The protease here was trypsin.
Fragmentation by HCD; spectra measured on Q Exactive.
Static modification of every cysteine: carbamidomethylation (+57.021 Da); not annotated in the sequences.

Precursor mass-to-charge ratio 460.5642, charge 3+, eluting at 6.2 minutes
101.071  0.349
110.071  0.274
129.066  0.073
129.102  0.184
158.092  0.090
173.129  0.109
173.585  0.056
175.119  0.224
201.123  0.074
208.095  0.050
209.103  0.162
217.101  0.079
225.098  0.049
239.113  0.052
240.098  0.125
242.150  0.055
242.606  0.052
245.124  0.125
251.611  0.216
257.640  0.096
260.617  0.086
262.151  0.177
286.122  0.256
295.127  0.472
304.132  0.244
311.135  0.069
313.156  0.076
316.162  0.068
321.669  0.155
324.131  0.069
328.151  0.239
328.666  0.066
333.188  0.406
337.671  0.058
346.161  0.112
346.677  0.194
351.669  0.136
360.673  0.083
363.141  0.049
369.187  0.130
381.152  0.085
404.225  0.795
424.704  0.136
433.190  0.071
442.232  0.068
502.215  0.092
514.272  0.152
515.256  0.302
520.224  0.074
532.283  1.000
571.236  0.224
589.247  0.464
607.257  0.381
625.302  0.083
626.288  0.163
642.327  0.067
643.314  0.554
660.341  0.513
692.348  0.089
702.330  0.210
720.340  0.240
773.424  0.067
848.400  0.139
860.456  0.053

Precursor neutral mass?
Evaluating 3 × (m/z − 1.00728) gives 1378.671 Da.

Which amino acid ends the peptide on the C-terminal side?
That is arginine (R).

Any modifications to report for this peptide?
No, none to report.

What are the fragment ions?
Q immonium (101.071) | H immonium (110.071) | y1-NH3 (158.092) | SL-CO internal (173.129) | b3 2+ (173.585) | y1 (175.119) | SL internal (201.123) | b4-H2O 2+ (208.095) | b2 (209.103) | b4 2+ (217.101) | HS internal (225.098) | LQ internal (242.150) | y2-NH3 (245.124) | b5-H2O 2+ (251.611) | y5-H2O 2+ (257.640) | b5 2+ (260.617) | y2 (262.151) | b6-H2O 2+ (295.127) | b6 2+ (304.132) | y3-NH3 (316.162) | y6-H2O 2+ (321.669) | b3-H2O (328.151) | y3 (333.188) | b3 (346.161) | b7-H2O 2+ (351.669) | b7 2+ (360.673) | y4 (404.225) | b8 2+ (424.704) | b4 (433.190) | b5-H2O (502.215) | y5-H2O (514.272) | y5-NH3 (515.256) | b5 (520.224) | y5 (532.283) | b6-H2O (589.247) | b6 (607.257) | y6-H2O (642.327) | y6-NH3 (643.314) | y6 (660.341) | a7 (692.348) | b7-H2O (702.330) | b7 (720.340) | y7 (773.424) | b8 (848.400) | y8 (860.456)

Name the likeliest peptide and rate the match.
HAHSSSLQQAASR 0.99

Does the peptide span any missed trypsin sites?
Missed sites: 0.